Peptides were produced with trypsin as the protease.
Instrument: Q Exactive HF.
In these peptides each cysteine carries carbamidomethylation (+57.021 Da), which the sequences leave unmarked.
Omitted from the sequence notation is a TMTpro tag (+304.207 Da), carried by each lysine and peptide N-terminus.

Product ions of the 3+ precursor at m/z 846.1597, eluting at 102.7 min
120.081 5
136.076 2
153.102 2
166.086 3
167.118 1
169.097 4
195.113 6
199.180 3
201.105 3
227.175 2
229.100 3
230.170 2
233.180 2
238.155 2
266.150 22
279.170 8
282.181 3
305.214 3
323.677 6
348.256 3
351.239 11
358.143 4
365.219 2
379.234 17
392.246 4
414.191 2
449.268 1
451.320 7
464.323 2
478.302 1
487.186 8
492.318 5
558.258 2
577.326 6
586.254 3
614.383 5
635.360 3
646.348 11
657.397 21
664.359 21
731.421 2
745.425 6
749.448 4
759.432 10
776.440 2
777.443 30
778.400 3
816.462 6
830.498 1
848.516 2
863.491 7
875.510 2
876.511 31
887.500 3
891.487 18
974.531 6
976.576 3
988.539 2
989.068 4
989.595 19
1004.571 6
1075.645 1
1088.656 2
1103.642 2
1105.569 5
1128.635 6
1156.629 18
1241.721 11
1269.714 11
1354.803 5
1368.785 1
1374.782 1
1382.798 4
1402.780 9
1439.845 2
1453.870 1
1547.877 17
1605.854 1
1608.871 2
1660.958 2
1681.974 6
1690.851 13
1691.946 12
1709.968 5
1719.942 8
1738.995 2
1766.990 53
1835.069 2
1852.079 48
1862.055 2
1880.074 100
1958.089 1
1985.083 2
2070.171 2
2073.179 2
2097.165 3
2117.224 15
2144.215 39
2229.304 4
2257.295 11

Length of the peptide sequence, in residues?
Residues: 21.

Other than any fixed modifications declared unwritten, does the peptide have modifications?
None.

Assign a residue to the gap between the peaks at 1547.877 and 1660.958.
The residue mass of leucine or isoleucine (L/I) is 113.084, which matches the gap of 113.081.

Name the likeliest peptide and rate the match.
SGQSLVLPCRPPIGLPPAIIF (99%)

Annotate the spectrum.
Imm-F = 120.081; y1 = 166.086; internal PP-CO = 167.118; internal PA = 169.097; internal PP = 195.113; internal II-CO = 199.180; internal II = 227.175; internal PPA = 266.150; y2 = 279.170; internal PAI = 282.181; whole tag = 305.214; internal PPIG = 365.219; internal LPPA = 379.234; b1 = 392.246; internal PCR = 414.191; b2 = 449.268; internal PPIGL = 478.302; internal PPAII = 492.318; b3 = 577.326; b4-H2O = 646.348; y6 = 657.397; b4 = 664.359; a5 = 749.448; b5-H2O = 759.432; b5 = 777.443; a6 = 848.516; b6 = 876.511; b16^2+ = 989.068; b7 = 989.595; a10 = 1374.782; b10 = 1402.780; y14 = 1547.877; y15 = 1660.958; a13 = 1681.974; b13-H2O = 1691.946; b13 = 1709.968; a14 = 1738.995; b14 = 1766.990; a15 = 1852.079; b15-H2O = 1862.055; b15 = 1880.074